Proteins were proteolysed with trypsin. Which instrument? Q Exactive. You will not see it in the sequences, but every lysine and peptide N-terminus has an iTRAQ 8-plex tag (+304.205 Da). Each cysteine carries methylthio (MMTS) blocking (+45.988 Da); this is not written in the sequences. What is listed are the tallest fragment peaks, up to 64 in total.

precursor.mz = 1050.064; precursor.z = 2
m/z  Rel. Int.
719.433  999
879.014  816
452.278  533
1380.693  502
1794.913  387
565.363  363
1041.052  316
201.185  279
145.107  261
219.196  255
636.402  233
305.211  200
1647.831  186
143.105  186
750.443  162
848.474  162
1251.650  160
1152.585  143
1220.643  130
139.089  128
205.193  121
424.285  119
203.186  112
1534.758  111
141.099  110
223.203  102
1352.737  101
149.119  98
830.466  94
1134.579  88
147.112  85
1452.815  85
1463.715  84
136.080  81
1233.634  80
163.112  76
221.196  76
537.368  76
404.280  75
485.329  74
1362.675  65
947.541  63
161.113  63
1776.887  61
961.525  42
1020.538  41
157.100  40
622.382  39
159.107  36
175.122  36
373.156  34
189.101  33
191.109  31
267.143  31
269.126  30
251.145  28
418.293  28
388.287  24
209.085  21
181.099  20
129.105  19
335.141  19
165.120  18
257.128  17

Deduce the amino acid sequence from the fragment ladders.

Charge 2+ and m/z 1050.064 put the neutral mass of the precursor at 2098.113 Da.

y series, C-terminal end first, starting from the mass of water plus a proton (19.018):
y? 622.382: +603.364 = an unresolved gap
y? 719.433: +97.051 = P
y? 848.474: +129.041 = E
y? 947.541: +99.067 = V
y? 1220.643: +273.102 = a gap (could be S + W, in either order)
y? 1463.715: +243.072 = a gap (could be D + Q, or E + N, in either order)
y? 1647.831: +184.116 = a gap (could be A + L/I, in either order)
Subtracting the last y ion from MH+: 451.29 = F with the terminal +304.21

With a proton (1.007) as the starting point, the b ladder from the N-terminus reads:
b1 452.278: +451.271 = F with the terminal +304.21
b2 565.363: +113.085 = L/I
b3 636.402: +71.039 = A
b4 750.443: +114.041 = N
b? 1152.585: +402.142 = an unresolved gap
b? 1251.650: +99.065 = V
b? 1380.693: +129.043 = E
b? 1534.758: +154.065 = a gap (could be G + P, in either order)
From: last b ion; to: whole peptide (MH+ - H2O); difference: 546.35 = a gap (could be K(+304.21) + N, in either order)

Between the cleavages of b 750.443 and y 1220.643, by the precursor mass: 129.04 = E
Between the cleavages of b 1534.758 and y 622.382, by the precursor mass: 57.01 = G

Combined: FLANE(273.102 Da)VEPG(546.35 Da). These steps give only the mass of each gap. L stands for leucine or isoleucine, which have the same mass.

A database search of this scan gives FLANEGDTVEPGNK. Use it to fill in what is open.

- GDT: calculated 273.096, observed 273.102
- NK(+304.21): calculated 546.343, observed 546.35
The peptide's calculated mass is 2098.116 Da.

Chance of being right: 99%
Peak labels: {"whole tag": 305.211, "a1": 424.285, "b1": 452.278, "a2": 537.368, "b2": 565.363, "y3": 622.382, "b3": 636.402, "y4": 719.433, "b4": 750.443, "y5-H2O": 830.466, "y5": 848.474, "y6": 947.541, "precursor-H2O++": 1041.052, "b8-H2O": 1134.579, "b8": 1152.585, "y9": 1220.643, "b9-H2O": 1233.634, "b9": 1251.650, "b10-H2O": 1362.675, "b10": 1380.693, "y11": 1463.715, "b12": 1534.758, "y13": 1647.831}